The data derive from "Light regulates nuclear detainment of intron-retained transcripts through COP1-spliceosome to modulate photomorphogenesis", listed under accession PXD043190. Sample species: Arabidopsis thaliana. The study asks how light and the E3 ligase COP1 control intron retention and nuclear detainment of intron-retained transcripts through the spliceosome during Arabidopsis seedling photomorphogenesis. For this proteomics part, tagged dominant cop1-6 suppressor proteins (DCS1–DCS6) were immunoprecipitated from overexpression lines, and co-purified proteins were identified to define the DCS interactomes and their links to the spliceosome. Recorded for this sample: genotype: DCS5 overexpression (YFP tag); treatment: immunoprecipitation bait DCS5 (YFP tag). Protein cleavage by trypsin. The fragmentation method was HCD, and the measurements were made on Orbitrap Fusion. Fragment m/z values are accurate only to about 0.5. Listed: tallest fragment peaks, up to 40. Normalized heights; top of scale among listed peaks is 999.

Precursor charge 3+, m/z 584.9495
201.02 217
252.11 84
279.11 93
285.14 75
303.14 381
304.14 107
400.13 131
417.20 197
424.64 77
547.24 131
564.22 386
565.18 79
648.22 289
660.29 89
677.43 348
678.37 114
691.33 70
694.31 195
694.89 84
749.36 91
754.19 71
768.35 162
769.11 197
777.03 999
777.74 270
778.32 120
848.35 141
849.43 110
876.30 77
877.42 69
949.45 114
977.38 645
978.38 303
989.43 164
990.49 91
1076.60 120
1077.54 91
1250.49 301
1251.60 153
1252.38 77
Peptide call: SLGGRDFDEVLFNHF
Est. probability: 0.99
PTMs: none
Elemental formula: C80H113N21O24
Precursor mass error: -0.0 ppm
Share of listed intensity explained: 61%
Cleavages seen: 7 of 14
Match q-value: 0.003
Fragment matches: 777.03 [y13²⁺] | 977.38 [b9] | 564.22 [y4] | 303.14 [y2] | 677.43 [y5] | 978.38 [b9 13C] | 201.02 [b2] | 417.20 [y3] | 768.35 [y13-NH3²⁺ or y13-H2O²⁺] | 848.35 [b8] | 400.13 [y3-NH3] | 547.24 [y4-NH3] | 1076.60 [b10] | 678.37 [y5 13C] | 1077.54 [b10 13C] | 565.18 [y4 13C] | 424.64 [b8²⁺] | 285.14 [y2-H2O]